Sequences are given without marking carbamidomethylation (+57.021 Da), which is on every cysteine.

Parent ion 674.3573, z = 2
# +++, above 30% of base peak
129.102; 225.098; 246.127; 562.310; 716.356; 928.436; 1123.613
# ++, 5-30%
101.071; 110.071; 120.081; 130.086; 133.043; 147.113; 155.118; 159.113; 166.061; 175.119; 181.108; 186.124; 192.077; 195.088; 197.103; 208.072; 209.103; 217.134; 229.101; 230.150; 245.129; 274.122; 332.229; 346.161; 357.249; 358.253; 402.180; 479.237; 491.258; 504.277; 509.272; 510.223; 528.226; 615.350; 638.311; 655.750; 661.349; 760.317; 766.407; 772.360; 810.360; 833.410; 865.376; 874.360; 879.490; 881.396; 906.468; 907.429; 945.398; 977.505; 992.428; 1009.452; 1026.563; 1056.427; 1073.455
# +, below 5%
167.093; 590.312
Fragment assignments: 147.113: y1 +K | 509.272: y4 +YQA | 638.311: y5 +E | 766.407: y6 +K | 879.490: y7 +I | 1026.563: y8 +F | 1123.613: y9 +P | 562.310: y9(2+) | 225.098: b2 +SH | 129.102: y1-H2O | 130.086: y1-NH3 | 491.258: y4-H2O | 197.103: a2 | 615.350: int. PFIKE | 101.071: Imm-Q | 110.071: Imm-H | 120.081: Imm-F
Peptide call: SHPFIKEYQAK (confidence 99%)
Elemental formula: C63H94N16O17
Precursor mass error: +1.3 ppm
Protein: Coatomer subunit epsilon (COPE, O14579)
Residues: 283-293
Order not fixed by the main ion series: S1-H2, Y8-A10

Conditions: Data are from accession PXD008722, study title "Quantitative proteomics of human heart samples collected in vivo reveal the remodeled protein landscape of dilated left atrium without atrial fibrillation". Sampled organism(s): Homo sapiens. Recorded for this sample: material: right atrium biopsy; clinical group: mitral valve regurgitation; fraction: 5. Protease: trypsin. Fragmentation was carried out by HCD, with Q Exactive as the instrument.